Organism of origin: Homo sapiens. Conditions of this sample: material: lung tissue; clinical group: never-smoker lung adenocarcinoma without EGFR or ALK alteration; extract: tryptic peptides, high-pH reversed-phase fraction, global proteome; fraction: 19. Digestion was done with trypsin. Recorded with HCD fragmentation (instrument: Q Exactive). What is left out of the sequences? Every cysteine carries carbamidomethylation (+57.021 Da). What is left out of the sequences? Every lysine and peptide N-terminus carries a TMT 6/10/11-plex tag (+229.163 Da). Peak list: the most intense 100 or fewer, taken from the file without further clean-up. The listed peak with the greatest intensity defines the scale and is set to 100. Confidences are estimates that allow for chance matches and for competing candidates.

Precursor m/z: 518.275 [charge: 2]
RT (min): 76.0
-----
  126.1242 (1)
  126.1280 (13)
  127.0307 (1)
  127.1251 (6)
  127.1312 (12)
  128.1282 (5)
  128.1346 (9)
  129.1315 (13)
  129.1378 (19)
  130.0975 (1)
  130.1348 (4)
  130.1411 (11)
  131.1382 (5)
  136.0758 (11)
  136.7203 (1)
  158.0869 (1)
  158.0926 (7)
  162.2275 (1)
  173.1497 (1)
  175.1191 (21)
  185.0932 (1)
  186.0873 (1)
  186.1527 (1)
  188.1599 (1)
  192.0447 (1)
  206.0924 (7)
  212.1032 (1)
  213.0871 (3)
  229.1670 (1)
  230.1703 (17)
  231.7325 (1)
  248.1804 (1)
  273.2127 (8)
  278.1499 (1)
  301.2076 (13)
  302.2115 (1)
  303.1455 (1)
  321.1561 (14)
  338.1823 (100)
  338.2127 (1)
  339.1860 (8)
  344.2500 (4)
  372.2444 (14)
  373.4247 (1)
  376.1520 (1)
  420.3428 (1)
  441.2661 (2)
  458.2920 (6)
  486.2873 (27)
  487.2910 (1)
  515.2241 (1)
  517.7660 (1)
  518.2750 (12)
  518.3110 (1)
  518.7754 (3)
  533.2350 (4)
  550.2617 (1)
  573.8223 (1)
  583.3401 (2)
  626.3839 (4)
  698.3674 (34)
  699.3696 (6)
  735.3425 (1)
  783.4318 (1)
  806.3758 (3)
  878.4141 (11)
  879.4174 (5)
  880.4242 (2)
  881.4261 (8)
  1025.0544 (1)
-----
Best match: AANPDYR
Reliability: 99%
Close rivals: none
Modifications: only the fixed ones | Formula: C42[13C]4H71N12[15N]O14 | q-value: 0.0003 | Protein match: Plexin-B2 (PLXNB2, O15031) | Measured neutral mass: 1034.535 Da | Residues the ladder does not order: none
Fragment ions: 175.1191: y1+, 338.1823: y2+, 550.2617: y4+, 735.3425: y6+, 301.2076: b1+, 372.2444: b2+, 486.2873: b3+, 583.3401: b4+, 698.3674: b5+, 158.0926: y1-NH3+, 321.1561: y2-NH3+, 533.2350: y4-NH3+, 273.2127: a1+, 344.2500: a2+, 458.2920: a3+, 518.2750: prec++, 185.0932: internal PD-CO, 186.0873: internal AN, 212.1032: internal NP, 213.0871: internal PD, 376.1520: internal PDY, 136.0758: imm Y, 230.1703: cleaved tag, 126.1242: tag reporter, 126.1280: tag reporter, 127.1251: tag reporter, 127.1312: tag reporter, 128.1282: tag reporter, 128.1346: tag reporter, 129.1315: tag reporter, 129.1378: tag reporter, 130.1348: tag reporter, 130.1411: tag reporter, 131.1382: tag reporter, 302.2115: b1+ 13C, 339.1860: y2+ 13C, 487.2910: b3+ 13C, 518.7754: prec++ 13C, 699.3696: b5+ 13C